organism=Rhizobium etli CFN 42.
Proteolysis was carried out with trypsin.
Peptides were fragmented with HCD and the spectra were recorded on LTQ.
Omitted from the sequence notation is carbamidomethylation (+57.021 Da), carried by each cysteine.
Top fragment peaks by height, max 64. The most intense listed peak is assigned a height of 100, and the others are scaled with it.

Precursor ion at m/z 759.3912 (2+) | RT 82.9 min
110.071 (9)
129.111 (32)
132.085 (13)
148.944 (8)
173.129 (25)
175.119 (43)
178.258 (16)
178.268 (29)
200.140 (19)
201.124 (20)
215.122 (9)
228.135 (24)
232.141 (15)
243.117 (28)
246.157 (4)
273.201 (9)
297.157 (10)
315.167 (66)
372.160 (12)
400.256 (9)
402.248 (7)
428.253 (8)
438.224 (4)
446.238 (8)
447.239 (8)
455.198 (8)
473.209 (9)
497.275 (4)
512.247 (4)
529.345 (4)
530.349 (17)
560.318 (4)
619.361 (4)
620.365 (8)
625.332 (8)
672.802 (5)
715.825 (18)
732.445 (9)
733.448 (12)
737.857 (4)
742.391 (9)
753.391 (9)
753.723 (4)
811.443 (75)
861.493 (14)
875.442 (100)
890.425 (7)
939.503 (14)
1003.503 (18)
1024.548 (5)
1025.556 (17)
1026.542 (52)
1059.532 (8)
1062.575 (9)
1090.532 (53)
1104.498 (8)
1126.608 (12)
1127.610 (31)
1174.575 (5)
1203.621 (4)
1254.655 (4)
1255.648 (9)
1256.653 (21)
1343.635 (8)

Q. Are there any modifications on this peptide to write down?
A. Yes, this peptide carries oxidation on M9.

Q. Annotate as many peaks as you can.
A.
875.442 → y9
811.443 → y9-CH4SO
315.167 → b3
1090.532 → y11
1026.542 → y11-CH4SO
175.119 → y1
173.129 → a2
228.135 → internal-IN
201.124 → b2
200.140 → internal-IN-CO
1003.503 → y10
232.141 → y2
939.503 → y10-CH4SO
297.157 → b3-H2O
400.256 → a4
625.332 → b6-H2O
428.253 → b4
402.248 → y4
560.318 → y6
438.224 → y9(2+)
1203.621 → y12
497.275 → b5-H2O

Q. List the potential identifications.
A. SINLSQPAM[+15.9949]SAAVGR
Posterior probability: 0.99
Also possible: nothing close

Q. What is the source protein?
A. Nod transcriptional regulator protein, LysR family (RHE_PD00275, Q8KLF8), residues 33 to 47.

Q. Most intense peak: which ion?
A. The peak at m/z 875.442 comes from y9, that is, the last 9 residues (PAMSAAVGR), charge 1+.